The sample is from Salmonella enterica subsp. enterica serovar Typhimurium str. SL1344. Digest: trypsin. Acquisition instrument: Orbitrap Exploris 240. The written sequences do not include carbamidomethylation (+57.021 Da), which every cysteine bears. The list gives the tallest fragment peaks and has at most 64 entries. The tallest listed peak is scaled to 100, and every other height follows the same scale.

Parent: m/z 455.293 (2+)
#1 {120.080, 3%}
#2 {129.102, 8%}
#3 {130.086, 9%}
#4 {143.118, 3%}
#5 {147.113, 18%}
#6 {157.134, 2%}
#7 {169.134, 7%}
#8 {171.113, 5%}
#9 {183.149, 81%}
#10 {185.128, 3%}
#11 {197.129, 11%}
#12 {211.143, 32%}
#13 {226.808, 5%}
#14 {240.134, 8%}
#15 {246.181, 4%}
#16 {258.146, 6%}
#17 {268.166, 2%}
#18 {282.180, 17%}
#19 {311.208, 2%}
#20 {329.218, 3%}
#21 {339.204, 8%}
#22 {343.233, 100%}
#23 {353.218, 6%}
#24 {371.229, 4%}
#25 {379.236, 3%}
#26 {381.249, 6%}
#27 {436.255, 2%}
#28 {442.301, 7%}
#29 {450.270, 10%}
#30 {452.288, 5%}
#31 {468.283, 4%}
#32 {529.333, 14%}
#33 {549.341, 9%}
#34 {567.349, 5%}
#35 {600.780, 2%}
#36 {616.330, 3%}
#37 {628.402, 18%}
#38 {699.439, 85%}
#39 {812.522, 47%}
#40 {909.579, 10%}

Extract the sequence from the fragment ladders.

Converting the precursor at m/z 455.293 (2+) to neutral mass gives 908.571 Da.

The y ions, taken from the C-terminus, build up from water plus a proton (19.018):
y1 147.113: +128.095 = K
y2 246.181: +99.068 = V
y3 343.233: +97.052 = P
y4 442.301: +99.068 = V
y5 529.333: +87.032 = S
y6 628.402: +99.069 = V
y7 699.439: +71.037 = A
y8 812.522: +113.083 = L/I
Beyond the last y ion, up to the whole peptide (MH+): 97.06 = P

The b series is read from the N-terminus and starts from a proton (1.007):
b2 211.143: +210.136 = a gap consistent with L/I + P
b3 282.180: +71.037 = A
b4 381.249: +99.069 = V
b5 468.283: +87.034 = S
b6 567.349: +99.066 = V
Last b ion to MH+ minus water: 324.22 = a gap of unknown composition

The matched peptide reads PLAVSVPVK and has a calculated mass of 908.570 Da. These steps cannot tell L from I.

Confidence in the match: 99%
Labelled peaks: 147.113 is y1, 246.181 is y2, 343.233 is y3, 442.301 is y4, 529.333 is y5, 628.402 is y6, 699.439 is y7, 812.522 is y8, 211.143 is b2, 282.180 is b3, 381.249 is b4, 468.283 is b5, 567.349 is b6, 129.102 is y1-H2O, 130.086 is y1-NH3, 450.270 is b5-H2O, 549.341 is b6-H2O, 183.149 is a2, 909.579 is precursor, 143.118 is internal AV-CO, 157.134 is internal LA-CO, 169.134 is internal VP-CO, 171.113 is internal AV, 185.128 is internal LA, 197.129 is internal VP, 240.134 is internal AVS-H2O, 258.146 is internal AVS, 371.229 is internal LAVS